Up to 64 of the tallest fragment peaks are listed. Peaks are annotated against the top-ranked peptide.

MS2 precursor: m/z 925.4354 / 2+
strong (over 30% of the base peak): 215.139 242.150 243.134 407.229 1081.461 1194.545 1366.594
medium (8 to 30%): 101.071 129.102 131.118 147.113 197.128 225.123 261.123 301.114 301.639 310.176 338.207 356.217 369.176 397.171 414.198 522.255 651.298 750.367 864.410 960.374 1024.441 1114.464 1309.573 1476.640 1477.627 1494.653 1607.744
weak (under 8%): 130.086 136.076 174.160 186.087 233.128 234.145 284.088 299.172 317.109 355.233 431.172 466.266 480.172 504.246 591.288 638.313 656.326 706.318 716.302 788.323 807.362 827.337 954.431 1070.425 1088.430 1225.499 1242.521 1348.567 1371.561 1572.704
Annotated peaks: 147.113 [y1]; 310.176 [y2]; 407.229 [y3]; 522.255 [y4]; 651.298 [y5]; 750.367 [y6]; 864.410 [y7]; 1024.441 [y8]; 1081.461 [y9]; 1194.545 [y10]; 1309.573 [y11]; 1366.594 [y12]; 1494.653 [y13]; 1607.744 [y14]; 243.134 [b2]; 356.217 [b3]; 656.326 [b6]; 129.102 [y1-H2O]; 130.086 [y1-NH3]; 504.246 [y4-H2O]; 1476.640 [y13-H2O]; 1477.627 [y13-NH3]; 225.123 [b2-H2O]; 338.207 [b3-H2O]; 466.266 [b4-H2O]; 638.313 [b6-H2O]; 215.139 [a2]; 186.087 [internal QG]; 233.128 [internal PY-CO]; 242.150 [internal LQ]; 261.123 [internal PY]; 299.172 [internal LQG]; 301.114 [internal QGD]; 355.233 [internal ILQ]; 414.198 [internal LQGD]; 431.172 [internal GC(cam)NV]; 101.071 [Imm-Q]; 136.076 [Imm-Y]
Candidates: {"EILQGDIGC(cam)NVEDPYK": "99%"}
Share of listed intensity explained: 84%
Bonds covered: 14 of 15
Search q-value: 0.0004
Order taken from the database: E1-I2

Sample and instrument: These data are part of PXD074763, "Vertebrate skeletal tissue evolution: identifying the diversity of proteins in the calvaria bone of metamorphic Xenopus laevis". The sample was obtained from Xenopus laevis. Sample conditions: material: calvaria bone (frontoparietal); time: stage NF60 (metamorphic tadpole). Proteins were digested with trypsin. Analysis was carried out on Q Exactive HF-X. Fragment m/z values are singly charged equivalents where a charge could be assigned, and as recorded otherwise.